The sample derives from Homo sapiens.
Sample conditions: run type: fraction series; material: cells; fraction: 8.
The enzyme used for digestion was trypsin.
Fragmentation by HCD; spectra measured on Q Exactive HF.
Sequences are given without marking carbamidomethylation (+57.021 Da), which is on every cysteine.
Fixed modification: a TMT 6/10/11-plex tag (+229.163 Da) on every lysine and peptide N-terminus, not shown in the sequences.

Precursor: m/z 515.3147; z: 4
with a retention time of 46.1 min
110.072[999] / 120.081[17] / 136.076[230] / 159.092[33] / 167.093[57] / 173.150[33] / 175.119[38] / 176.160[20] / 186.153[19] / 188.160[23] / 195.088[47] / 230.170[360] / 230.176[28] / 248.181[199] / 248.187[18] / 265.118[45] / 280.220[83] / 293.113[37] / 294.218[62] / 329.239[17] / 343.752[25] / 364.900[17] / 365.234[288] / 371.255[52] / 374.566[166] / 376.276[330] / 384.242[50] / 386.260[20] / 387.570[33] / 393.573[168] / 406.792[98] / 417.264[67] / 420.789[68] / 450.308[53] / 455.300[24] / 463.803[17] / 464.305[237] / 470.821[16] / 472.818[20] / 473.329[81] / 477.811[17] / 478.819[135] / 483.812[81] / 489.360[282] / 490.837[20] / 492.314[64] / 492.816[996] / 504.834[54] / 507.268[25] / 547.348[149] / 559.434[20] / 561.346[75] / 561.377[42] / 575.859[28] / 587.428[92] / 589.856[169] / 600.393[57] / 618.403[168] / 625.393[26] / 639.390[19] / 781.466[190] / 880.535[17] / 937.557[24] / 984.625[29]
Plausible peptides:
1. KPGVSGHGVYELK - 0.99
PTMs: only the fixed ones
Theoretical neutral mass: 2057.2242 Da
Bond coverage: 11 of 12
Source protein: E3 ubiquitin-protein ligase UBR1 (UBR1, Q8IWV7)
Fragment ions: 110.07 (immonium H) | 136.08 (immonium Y) | 167.09 (GH-CO internal) | 195.09 (GH internal) | 230.17 (cleaved tag) | 265.12 (YE-CO internal) | 293.11 (YE internal) | 294.22 (b1++) | 371.26 (b3++) | 374.57 (b7+++) | 376.28 (y1) | 393.57 (b8+++) | 420.79 (b4++) | 455.30 (b5-H2O++) | 464.31 (b5++) | 483.81 (b6-H2O++) | 489.36 (y2) | 492.82 (b6++) | 559.43 (a1) | 561.35 (b7++) | 587.43 (b1) | 589.86 (b8++) | 600.39 (y3-H2O) | 618.40 (y3) | 639.39 (b9++) | 781.47 (y4) | 880.54 (y5) | 937.56 (y6) | 984.63 (b6)